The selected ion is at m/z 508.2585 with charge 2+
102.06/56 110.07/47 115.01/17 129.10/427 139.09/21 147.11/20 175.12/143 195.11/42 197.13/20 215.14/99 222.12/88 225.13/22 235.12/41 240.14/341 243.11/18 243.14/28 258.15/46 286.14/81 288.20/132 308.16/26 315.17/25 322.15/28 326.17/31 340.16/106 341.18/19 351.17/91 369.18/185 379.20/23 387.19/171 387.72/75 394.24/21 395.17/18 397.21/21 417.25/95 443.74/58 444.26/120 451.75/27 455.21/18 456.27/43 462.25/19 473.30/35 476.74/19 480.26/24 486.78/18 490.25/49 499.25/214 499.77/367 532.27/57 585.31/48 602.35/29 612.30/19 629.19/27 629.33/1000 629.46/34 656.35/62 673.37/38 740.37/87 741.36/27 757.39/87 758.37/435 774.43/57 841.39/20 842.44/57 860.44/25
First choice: EKEPDEIR (confidence 99%)
Mods: none
Chemical formula: C42H70N12O17
Calculated mass: 1014.4982 Da
Share of listed intensity explained: 54%
Bond coverage: 7 of 7
Observed mass: 1014.502 Da
Assignments: 102.06 a1, 175.12 y1, 240.14 b2-18, 258.15 b2, 288.20 y2, 315.17 y5^2, 369.18 b3-18, 387.19 b3, 417.25 y3, 443.74 y7^2, 455.21 int(PDEI), 499.25 parent-18^2, 532.27 y4, 612.30 y5-17, 629.33 y5, 740.37 y6-18, 758.37 y6, 841.39 b7
Probable second peptide in the scan: ELTAEAARR, charge 2, m/z 508.78; its peaks: 243.14 b2, 473.30 y4, 673.37 y6, 774.43 y7, 842.44 b8

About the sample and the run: The sample was sourced from Acididesulfobacillus acetoxydans. Conditions of this sample: strain: DSM 29876; material: cells; medium: anoxic basal medium with glycerol and yeast extract; time: mid-exponential phase; treatment: nitrate as electron acceptor (20 mM nitrate). Proteins were cut into peptides with trypsin. The spectra come from Orbitrap Exploris 480, and fragmentation was by HCD.